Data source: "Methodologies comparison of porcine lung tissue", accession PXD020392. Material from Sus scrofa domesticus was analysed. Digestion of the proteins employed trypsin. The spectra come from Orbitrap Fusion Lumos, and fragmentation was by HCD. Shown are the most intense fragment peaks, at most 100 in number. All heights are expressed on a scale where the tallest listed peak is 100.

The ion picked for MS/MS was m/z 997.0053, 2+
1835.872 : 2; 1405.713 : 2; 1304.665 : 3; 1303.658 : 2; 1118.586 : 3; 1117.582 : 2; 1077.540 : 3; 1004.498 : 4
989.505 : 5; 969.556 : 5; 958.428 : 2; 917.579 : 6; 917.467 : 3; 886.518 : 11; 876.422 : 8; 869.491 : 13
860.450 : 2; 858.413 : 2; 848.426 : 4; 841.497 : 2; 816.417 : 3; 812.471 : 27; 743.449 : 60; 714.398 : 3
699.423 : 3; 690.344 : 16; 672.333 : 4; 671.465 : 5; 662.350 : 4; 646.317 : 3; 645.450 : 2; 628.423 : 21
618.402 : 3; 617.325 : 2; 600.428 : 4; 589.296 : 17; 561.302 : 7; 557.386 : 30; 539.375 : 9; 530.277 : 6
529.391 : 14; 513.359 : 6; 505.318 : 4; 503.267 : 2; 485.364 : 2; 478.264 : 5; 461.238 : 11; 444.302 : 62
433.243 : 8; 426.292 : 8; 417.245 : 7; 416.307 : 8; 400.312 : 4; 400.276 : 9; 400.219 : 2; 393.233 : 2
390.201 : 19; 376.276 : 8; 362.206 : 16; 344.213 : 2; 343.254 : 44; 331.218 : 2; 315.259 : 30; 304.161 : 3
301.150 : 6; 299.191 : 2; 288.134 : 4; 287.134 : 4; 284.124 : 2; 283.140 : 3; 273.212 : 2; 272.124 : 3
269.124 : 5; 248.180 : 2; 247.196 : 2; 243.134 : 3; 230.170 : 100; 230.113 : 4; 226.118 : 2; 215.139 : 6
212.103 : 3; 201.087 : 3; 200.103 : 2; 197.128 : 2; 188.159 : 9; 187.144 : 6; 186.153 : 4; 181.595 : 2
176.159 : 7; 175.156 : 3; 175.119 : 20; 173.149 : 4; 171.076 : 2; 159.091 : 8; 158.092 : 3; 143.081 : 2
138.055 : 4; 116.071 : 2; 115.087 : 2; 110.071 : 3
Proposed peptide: [+229.1629]-C[+57.0215]AQTWLSTQAAELER 99%
Modified residues: a TMT 6/10/11-plex tag on the N-terminus and carbamidomethylation on C1 | Theoretical neutral mass: 1991.9938 Da | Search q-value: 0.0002 | Precursor neutral mass: 1991.996 Da | Stretches of unproven order: Q9-A10, A11-E12
Fragment assignments: 158.092 = y1-17, 159.091 = immonium W, 175.119 = y1, 230.170 = tag ion, 272.124 = int(AAE), 283.140 = int(AQT-18), 287.134 = y2-17, 301.150 = int(AQT), 304.161 = y2, 362.206 = a1, 390.201 = b1, 400.219 = y3-17, 417.245 = y3, 433.243 = a2, 461.238 = b2, 561.302 = a3, 589.296 = b3, 617.325 = y5, 662.350 = a4, 672.333 = b4-18, 690.344 = b4, 816.417 = y7, 848.426 = a5, 858.413 = b5-18, 876.422 = b5, 917.467 = y8, 989.505 = b6, 1004.498 = y9, 1117.582 = y10, 1303.658 = y11